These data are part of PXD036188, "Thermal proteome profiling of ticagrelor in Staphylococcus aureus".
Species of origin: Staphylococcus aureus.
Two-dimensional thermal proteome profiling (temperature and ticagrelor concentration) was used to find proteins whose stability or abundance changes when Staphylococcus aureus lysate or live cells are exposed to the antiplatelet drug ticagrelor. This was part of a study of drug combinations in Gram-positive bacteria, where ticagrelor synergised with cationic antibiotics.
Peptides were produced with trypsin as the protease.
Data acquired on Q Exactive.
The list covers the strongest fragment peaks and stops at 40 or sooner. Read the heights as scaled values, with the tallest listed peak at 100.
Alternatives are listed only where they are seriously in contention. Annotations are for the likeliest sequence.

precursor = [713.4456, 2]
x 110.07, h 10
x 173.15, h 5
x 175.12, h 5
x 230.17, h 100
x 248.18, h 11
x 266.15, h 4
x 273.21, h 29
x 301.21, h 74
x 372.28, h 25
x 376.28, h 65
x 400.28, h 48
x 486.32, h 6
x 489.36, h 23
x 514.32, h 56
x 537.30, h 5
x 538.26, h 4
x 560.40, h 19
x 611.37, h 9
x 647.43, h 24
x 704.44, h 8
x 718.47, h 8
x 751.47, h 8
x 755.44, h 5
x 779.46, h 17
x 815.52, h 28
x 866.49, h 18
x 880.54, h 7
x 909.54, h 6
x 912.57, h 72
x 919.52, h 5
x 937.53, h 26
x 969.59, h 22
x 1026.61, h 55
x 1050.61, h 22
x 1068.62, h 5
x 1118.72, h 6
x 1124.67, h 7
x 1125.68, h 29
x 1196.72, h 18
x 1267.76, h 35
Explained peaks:
376.28  y1
489.36  y2
560.40  y3
647.43  y4
718.47  y5
815.52  y6
912.57  y7
969.59  y8
1026.61  y9
1125.68  y10
301.21  b1
400.28  b2
514.32  b4
611.37  b5
779.46  b7
866.49  b8
937.53  b9
1050.61  b10
919.52  b9-H2O
273.21  a1
372.28  a2
486.32  a4
751.47  a7
909.54  a9
704.44  p-H2O^2+
266.15  int(PPA)
537.30  int(PPASAI)
230.17  cleaved tag
Potential peptides:
1) [TMT6plex]-AVGGPPASAIK[TMT6plex]: 99%
Elemental formula: C59[13C]8H114N14[15N]2O17
Monoisotopic mass: 1424.8757 Da
Matched intensity: 87%
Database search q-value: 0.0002
Precursor neutral mass: 1424.877 Da
Order not shown by the fragments: none